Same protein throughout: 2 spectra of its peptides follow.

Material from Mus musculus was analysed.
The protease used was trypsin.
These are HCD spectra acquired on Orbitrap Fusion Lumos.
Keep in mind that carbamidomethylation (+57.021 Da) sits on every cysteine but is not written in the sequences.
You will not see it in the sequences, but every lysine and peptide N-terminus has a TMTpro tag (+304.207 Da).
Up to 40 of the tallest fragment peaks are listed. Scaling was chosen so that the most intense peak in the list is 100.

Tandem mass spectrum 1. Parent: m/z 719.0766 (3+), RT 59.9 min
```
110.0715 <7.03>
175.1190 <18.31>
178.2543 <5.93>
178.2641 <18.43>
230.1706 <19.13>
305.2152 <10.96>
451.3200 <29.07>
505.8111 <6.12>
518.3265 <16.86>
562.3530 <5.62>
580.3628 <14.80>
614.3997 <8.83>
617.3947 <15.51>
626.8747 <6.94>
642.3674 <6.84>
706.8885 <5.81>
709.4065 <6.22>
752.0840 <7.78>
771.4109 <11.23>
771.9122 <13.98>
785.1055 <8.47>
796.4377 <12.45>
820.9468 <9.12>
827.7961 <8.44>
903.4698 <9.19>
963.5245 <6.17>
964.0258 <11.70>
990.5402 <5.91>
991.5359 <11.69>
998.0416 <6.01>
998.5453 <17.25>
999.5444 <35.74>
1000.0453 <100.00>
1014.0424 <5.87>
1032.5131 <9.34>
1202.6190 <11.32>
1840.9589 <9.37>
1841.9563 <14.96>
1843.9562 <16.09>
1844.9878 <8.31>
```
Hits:
#1 SKEGIECEVINLR: 99%
Peak labels: 175.1190 -> y1, 771.9122 -> b8++ M+1, 1202.6190 -> y10, 771.4109 -> b8++, 305.2152 -> whole tag, 1032.5131 -> y8, 903.4698 -> y7, 820.9468 -> b9++, 614.3997 -> y5, 626.8747 -> b6++, 505.8111 -> b4++, 706.8885 -> b7++, 562.3530 -> b5++

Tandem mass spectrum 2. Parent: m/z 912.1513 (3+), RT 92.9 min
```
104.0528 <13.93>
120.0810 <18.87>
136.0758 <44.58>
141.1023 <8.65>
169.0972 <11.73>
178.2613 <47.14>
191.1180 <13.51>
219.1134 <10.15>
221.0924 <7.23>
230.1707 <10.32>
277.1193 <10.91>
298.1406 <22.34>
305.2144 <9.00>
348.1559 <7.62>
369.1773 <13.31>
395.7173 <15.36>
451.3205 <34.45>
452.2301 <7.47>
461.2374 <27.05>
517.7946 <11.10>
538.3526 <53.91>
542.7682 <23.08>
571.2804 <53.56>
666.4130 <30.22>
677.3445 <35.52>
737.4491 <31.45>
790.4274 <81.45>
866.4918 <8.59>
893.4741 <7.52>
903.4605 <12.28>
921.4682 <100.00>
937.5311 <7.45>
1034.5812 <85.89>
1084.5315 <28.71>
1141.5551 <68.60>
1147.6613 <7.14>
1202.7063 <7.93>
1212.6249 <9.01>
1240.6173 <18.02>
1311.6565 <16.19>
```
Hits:
#1 ENELMYGVAFELPAEAQSK: 99%
Peak labels: 921.4682 -> b5, 1034.5812 -> y7, 790.4274 -> b4, 1141.5551 -> b7, 538.3526 -> y2, 136.0758 -> Y immonium, 677.3445 -> b3, 451.3205 -> y1, 737.4491 -> y4, 666.4130 -> y3, 1084.5315 -> b6, 461.2374 -> internal AFEL, 298.1406 -> internal PAE, 120.0810 -> F immonium, 1240.6173 -> b8, 1311.6565 -> b9, 104.0528 -> M immonium, 191.1180 -> internal AF-CO, 369.1773 -> internal PAEA, 903.4605 -> b5-H2O, 169.0972 -> internal PA, 517.7946 -> y7++, 277.1193 -> internal FE, 219.1134 -> internal AF, 1212.6249 -> a8, 305.2144 -> whole tag, 141.1023 -> internal PA-CO, 866.4918 -> y5, 348.1559 -> internal AFE, 893.4741 -> a5, 937.5311 -> y6, 221.0924 -> internal YG, 1147.6613 -> y8

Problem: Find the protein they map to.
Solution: Pyruvate dehydrogenase E1 component subunit beta, mitochondrial (Pdhb, Q9D051).

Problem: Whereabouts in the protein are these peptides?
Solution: ENELMYGVAFELPAEAQSK (201-219), SKEGIECEVINLR (257-269).

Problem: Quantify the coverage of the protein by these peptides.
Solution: Together they cover 32 out of 359 residues (9%).